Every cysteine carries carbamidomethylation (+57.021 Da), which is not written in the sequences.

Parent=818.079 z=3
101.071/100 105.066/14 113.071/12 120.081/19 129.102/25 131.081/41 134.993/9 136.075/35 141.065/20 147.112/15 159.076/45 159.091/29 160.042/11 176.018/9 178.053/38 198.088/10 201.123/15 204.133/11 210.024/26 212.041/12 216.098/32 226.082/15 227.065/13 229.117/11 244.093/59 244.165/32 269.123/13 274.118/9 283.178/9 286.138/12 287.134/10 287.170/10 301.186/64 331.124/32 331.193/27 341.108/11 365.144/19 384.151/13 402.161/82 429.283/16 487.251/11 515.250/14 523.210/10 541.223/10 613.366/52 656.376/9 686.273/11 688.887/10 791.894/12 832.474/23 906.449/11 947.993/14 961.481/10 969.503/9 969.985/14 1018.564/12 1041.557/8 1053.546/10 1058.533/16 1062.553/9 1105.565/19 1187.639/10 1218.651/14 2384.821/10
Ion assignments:
* 147.11 = y1 +K
* 244.17 = y2 +P
* 331.19 = y3 +S
* 613.37 = y6 +PGK
* 969.50 = y16²⁺
* 159.08 = b2 +AS
* 287.13 = b3 +Q
* 402.16 = b4 +D
* 515.25 = b5 +I
* 129.10 = y1-H2O
* 141.07 = b2-H2O
* 269.12 = b3-H2O
* 384.15 = b4-H2O
* 131.08 = a2
* 487.25 = a5
* 283.18 = int(PGK)
* 331.12 = int(SQD)
* 365.14 = int(NSY)
* 101.07 = imm Q
* 120.08 = imm F
* 136.08 = imm Y
* 159.09 = imm W
Assignment: ASQDINSYLSWFQQK[Carbamyl]PGKSPK, doubtful, 35% or another sequence or form, leaning, 65%
Neutral mass: 2451.215 Da

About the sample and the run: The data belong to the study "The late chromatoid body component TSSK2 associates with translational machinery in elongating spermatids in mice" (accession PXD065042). Sample source (organism): Mus musculus. Peptides were generated by digestion with trypsin. Mass spectrometer Q Exactive HF, fragmentation HCD.